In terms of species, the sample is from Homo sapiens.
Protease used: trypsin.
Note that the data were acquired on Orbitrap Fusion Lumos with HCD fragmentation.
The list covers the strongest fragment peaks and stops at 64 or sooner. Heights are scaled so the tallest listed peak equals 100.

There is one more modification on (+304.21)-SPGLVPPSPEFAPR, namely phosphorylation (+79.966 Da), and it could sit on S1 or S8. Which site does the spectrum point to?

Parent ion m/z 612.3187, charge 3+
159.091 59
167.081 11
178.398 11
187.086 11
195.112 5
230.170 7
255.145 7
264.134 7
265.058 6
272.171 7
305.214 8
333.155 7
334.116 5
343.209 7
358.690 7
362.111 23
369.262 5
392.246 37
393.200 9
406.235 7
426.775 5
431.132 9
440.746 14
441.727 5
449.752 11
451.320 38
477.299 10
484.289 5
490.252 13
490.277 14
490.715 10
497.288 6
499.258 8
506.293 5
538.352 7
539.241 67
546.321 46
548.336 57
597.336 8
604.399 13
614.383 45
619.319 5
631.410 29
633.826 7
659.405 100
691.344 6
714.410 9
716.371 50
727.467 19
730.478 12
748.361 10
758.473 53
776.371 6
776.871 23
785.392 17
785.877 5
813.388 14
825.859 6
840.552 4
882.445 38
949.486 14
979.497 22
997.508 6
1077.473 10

The site is S8, and the peptide is written (+304.21)-SPGLVPPS(+79.97)PEFAPR. y9(2+) at 539.241, b4 at 659.405 and b5 at 758.473 will fit S8 but will not fit S1.

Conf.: 99%
Peak labels: y2 +PR = 272.171, y3 +A = 343.209, y4 +F = 490.277, y5 +E = 619.319, y6 +P = 716.371, y6(2+) = 358.690, y8(2+) +PS(+79.97) = 490.715, y9 +P = 1077.473, y9(2+) = 539.241, b1 +(+304.21)-S = 392.246, b3 +PG = 546.321, b4 +L = 659.405, b5 +V = 758.473, y2-NH3 = 255.145, y7-H3PO4 = 785.392, y7-H3PO4(2+) = 393.200, y8-H3PO4 = 882.445, y8-H3PO4(2+) = 441.727, y9-H3PO4 = 979.497, y9-H3PO4(2+) = 490.252, a4 = 631.410, a5 = 730.478, int(PP) = 195.112, int(PS(+79.97)) = 265.058, int(PPS(+79.97)) = 362.111, cleaved tag = 305.214